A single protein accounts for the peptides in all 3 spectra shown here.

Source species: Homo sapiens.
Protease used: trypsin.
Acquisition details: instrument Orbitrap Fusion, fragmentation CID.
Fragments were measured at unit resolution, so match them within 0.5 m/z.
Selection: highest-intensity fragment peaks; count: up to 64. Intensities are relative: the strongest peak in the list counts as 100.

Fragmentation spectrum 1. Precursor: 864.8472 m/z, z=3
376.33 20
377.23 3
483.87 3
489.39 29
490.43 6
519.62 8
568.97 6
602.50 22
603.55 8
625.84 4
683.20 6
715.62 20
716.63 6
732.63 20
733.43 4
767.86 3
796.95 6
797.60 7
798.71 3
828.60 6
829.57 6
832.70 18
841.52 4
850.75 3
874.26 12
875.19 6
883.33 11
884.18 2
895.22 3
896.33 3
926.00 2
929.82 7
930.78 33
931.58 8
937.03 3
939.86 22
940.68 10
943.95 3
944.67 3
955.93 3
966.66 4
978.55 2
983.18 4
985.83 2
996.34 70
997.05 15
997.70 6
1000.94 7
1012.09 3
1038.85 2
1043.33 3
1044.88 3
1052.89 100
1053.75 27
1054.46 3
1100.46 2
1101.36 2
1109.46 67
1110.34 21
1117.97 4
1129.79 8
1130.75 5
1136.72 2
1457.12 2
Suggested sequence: [+229.1629]-SALHWAAAVNNVEATLLLLK[+229.1629] 0.99
Labelled peaks:
376.33 20 y1
377.23 3 y1 13C
483.87 3 b7(2+)
489.39 29 y2
490.43 6 y2 13C
519.62 8 b8(2+)
568.97 6 b9(2+)
602.50 22 y3
603.55 8 y3 13C
625.84 4 b10(2+)
683.20 6 none
715.62 20 y4
716.63 6 y4 13C
732.63 20 b12(2+)
733.43 4 none
767.86 3 none
796.95 6 b13(2+)
797.60 7 none
798.71 3 none
828.60 6 y5
829.57 6 none
832.70 18 b14(2+)
841.52 4 none
850.75 3 none
874.26 12 b15-18(2+)
875.19 6 none
883.33 11 b15(2+)
884.18 2 none
895.22 3 none
896.33 3 none
926.00 2 none
929.82 7 y6
930.78 33 b16-18(2+)
931.58 8 none
937.03 3 none
939.86 22 b16(2+)
940.68 10 none
943.95 3 none
944.67 3 none
955.93 3 none
966.66 4 b7
978.55 2 none
983.18 4 none
985.83 2 none
996.34 70 b17(2+)
997.05 15 none
997.70 6 none
1000.94 7 none
1012.09 3 none
1038.85 2 none
1043.33 3 none
1044.88 3 none
1052.89 100 b18(2+)
1053.75 27 none
1054.46 3 none
1100.46 2 none
1101.36 2 none
1109.46 67 b19(2+)
1110.34 21 none
1117.97 4 none
1129.79 8 y8
1130.75 5 y8 13C
1136.72 2 b9
1457.12 2 none

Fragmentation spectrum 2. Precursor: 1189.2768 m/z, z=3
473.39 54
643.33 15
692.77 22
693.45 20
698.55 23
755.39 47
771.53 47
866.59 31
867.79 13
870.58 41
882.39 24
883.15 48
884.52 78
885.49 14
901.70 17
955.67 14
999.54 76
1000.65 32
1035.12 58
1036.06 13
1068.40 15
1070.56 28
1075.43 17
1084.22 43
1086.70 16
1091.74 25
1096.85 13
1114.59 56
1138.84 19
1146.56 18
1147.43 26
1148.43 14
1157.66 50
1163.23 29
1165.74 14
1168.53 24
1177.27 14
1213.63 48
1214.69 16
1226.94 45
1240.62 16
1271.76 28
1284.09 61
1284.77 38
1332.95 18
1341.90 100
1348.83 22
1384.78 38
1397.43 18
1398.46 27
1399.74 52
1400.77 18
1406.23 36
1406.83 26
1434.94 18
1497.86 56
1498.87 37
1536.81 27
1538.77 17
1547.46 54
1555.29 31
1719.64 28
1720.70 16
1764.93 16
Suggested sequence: [+229.1629]-NLSVQVSEANLIGTGTSEHWVDDEGPQPK[+229.1629] 0.99
Labelled peaks:
473.39 54 y2
643.33 15 b4
692.77 22 none
693.45 20 none
698.55 23 y4
755.39 47 y5
771.53 47 b5
866.59 31 none
867.79 13 none
870.58 41 b6
882.39 24 none
883.15 48 none
884.52 78 y6
885.49 14 y6 13C
901.70 17 none
955.67 14 none
999.54 76 y7
1000.65 32 y7 13C
1035.12 58 y17(2+)
1036.06 13 none
1068.40 15 none
1070.56 28 none
1075.43 17 none
1084.22 43 b19(2+)
1086.70 16 b8
1091.74 25 y18(2+)
1096.85 13 none
1114.59 56 y8
1138.84 19 none
1146.56 18 none
1147.43 26 none
1148.43 14 none
1157.66 50 b9
1163.23 29 none
1165.74 14 none
1168.53 24 none
1177.27 14 b20(2+)
1213.63 48 y9
1214.69 16 y9 13C
1226.94 45 b21(2+)
1240.62 16 y21(2+)
1271.76 28 b10
1284.09 61 b22(2+)
1284.77 38 none
1332.95 18 none
1341.90 100 b23(2+)
1348.83 22 y23(2+)
1384.78 38 b11
1397.43 18 b24-18(2+)
1398.46 27 y24(2+)
1399.74 52 y10
1400.77 18 y10 13C
1406.23 36 b24(2+)
1406.83 26 none
1434.94 18 b25(2+)
1497.86 56 b12
1498.87 37 b12 13C
1536.81 27 y11
1538.77 17 none
1547.46 54 b27(2+)
1555.29 31 y27(2+)
1719.64 28 none
1720.70 16 none
1764.93 16 none

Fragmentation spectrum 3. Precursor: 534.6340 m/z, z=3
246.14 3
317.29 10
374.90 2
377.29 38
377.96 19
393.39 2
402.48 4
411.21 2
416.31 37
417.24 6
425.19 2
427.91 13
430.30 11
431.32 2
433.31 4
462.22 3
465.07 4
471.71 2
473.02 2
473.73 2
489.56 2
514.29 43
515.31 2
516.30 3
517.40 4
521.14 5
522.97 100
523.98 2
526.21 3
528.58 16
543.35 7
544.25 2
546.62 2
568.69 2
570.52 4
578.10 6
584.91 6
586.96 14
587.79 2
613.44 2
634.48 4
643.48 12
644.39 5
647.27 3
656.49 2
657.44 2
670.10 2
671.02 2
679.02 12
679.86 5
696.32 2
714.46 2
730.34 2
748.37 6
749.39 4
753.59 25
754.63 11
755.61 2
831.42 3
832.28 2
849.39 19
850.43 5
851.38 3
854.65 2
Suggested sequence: [+229.1629]-MNDGTTPLILAAR 0.99
Labelled peaks:
246.14 3 y2
317.29 10 y3
374.90 2 none
377.29 38 y7(2+)
377.96 19 none
393.39 2 none
402.48 4 none
411.21 2 none
416.31 37 b6-18(2+)
417.24 6 none
425.19 2 none
427.91 13 y8(2+)
430.30 11 y4
431.32 2 y4 13C
433.31 4 none
462.22 3 none
465.07 4 none
471.71 2 none
473.02 2 none
473.73 2 none
489.56 2 none
514.29 43 none
515.31 2 none
516.30 3 none
517.40 4 none
521.14 5 none
522.97 100 none
523.98 2 none
526.21 3 none
528.58 16 parent-18(3+)
543.35 7 y5
544.25 2 y5 13C
546.62 2 none
568.69 2 none
570.52 4 none
578.10 6 none
584.91 6 none
586.96 14 b9(2+)
587.79 2 none
613.44 2 none
634.48 4 none
643.48 12 b10(2+)
644.39 5 none
647.27 3 b4
656.49 2 y6
657.44 2 none
670.10 2 none
671.02 2 none
679.02 12 b11(2+)
679.86 5 none
696.32 2 none
714.46 2 b12(2+)
730.34 2 b5-18
748.37 6 b5
749.39 4 b5 13C
753.59 25 y7
754.63 11 y7 13C
755.61 2 none
831.42 3 b6-18
832.28 2 none
849.39 19 b6
850.43 5 b6 13C
851.38 3 none
854.65 2 y8

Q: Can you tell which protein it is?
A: Neurogenic locus notch homolog protein 2 (NOTCH2, Q04721).